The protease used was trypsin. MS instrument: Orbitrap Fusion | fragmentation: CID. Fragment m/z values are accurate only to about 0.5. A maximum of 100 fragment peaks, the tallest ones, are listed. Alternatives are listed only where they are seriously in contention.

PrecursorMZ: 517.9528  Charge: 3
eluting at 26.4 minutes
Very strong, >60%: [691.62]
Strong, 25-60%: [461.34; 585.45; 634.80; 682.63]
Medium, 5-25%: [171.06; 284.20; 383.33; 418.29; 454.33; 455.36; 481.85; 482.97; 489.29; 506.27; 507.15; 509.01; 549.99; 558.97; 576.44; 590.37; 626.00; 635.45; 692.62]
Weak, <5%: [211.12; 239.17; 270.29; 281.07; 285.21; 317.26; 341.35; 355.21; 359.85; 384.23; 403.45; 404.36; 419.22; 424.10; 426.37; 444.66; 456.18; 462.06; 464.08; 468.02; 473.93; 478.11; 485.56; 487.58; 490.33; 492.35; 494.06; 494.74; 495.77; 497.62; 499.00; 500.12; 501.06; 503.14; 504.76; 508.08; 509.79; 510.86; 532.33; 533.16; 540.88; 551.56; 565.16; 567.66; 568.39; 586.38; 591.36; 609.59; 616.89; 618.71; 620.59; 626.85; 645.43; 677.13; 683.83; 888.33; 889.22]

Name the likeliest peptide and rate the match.
1) AVIVADHQQTATAAR, 0.99

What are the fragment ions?
b2 171.06
b3 284.20
b4 383.33
b4 isotope 384.23
y4 418.29
y4 isotope 419.22
a5 426.37
b5 454.33
y13^3 461.34
b9^2 481.85
y5 489.29
y5 isotope 490.33
y9^2 492.35
b10^2 532.33
y10^2 549.99
y11-H2O^2 576.44
y11^2 585.45
y6 590.37
y6 isotope 591.36
y12-H2O^2 626.00
y12^2 634.80
y13-H2O^2 682.63
y13^2 691.62

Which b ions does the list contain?
b2, b3, b4, b5, b9 and b10.